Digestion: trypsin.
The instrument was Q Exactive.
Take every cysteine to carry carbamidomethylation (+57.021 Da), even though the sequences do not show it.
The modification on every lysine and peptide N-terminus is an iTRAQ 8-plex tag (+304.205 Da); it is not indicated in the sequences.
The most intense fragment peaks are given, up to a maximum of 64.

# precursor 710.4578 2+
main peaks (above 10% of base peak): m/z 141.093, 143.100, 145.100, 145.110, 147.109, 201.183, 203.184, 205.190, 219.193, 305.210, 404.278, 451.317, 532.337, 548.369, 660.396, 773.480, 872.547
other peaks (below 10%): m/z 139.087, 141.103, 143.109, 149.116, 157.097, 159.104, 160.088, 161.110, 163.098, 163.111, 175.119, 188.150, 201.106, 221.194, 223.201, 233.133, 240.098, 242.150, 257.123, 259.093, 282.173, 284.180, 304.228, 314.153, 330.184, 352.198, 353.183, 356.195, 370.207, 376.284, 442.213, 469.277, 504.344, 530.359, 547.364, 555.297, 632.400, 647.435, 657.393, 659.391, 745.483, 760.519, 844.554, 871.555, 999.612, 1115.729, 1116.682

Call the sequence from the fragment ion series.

For precursor m/z 710.4578 and charge 2+: neutral mass 1418.901 Da.

The y ladder begins at 19.018 (water plus a proton) and is read from the C-terminus:
y1 451.317: +432.299 = K(+304.21)
y2 548.369: +97.052 = P
y3 647.435: +99.066 = V
y4 760.519: +113.084 = L/I
How far from the last y ion to MH+? 659.39 = residues not identified by this step

b series from the N-terminal end, starting value H+ (1.007):
b1 404.278: +403.271 = V with the terminal +304.21
b2 532.337: +128.059 = Q
b3 660.396: +128.059 = Q
b4 773.480: +113.084 = L/I
b5 872.547: +99.067 = V
Last b ion to MH+ minus water: 529.35 = a mass that would fit K(+304.21) + P

VQQLVPK matches; calculated mass 1418.907 Da. Telling L from I takes more than these masses.

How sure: 99%
Fragment assignments: y1 at 451.317, y2 at 548.369, y3 at 647.435, y4 at 760.519, b1 at 404.278, b2 at 532.337, b3 at 660.396, b4 at 773.480, b5 at 872.547, y2-H2O at 530.359, y5-NH3 at 871.555, y6-NH3 at 999.612, a1 at 376.284, a2 at 504.344, a3 at 632.400, a4 at 745.483, a5 at 844.554, internal QL at 242.150, internal QQ at 257.123, internal QQL at 370.207, internal QQLV at 469.277, intact tag at 305.210